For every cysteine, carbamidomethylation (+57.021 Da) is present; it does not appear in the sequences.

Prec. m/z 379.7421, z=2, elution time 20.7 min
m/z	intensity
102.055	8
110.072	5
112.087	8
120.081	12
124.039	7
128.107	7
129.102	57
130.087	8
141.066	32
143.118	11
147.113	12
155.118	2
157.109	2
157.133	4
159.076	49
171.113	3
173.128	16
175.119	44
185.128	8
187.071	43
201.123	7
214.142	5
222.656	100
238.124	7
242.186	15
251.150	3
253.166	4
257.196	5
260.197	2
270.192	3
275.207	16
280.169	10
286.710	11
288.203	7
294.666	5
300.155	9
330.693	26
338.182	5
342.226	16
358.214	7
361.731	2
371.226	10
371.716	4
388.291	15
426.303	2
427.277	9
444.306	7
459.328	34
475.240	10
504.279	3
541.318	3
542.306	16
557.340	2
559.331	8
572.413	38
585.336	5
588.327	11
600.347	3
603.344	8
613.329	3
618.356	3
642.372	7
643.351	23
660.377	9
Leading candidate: GELKALK (0.65); GELAKLK (0.10)
Precursor neutral mass: 757.470 Da
Assignments, taking the likeliest candidate: y1-H2O (129.102), a2 (159.076), b2 (187.071), y5 (572.413), y4 (459.328), y6-H2O^2+ (342.226), y2-H2O (242.186), y1 (147.113), y5^2+ (286.710), prec-NH3^2+ (371.226), b3 (300.155), y1-NH3 (130.087), immonium E (102.055), y2 (260.197)

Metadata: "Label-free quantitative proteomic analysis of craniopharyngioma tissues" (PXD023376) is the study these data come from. The sample was obtained from Homo sapiens. Recorded for this sample: material: tumor tissue; clinical group: papillary craniopharyngioma. Digest: trypsin. Peptides were fragmented with HCD and the spectra were recorded on Q Exactive Plus.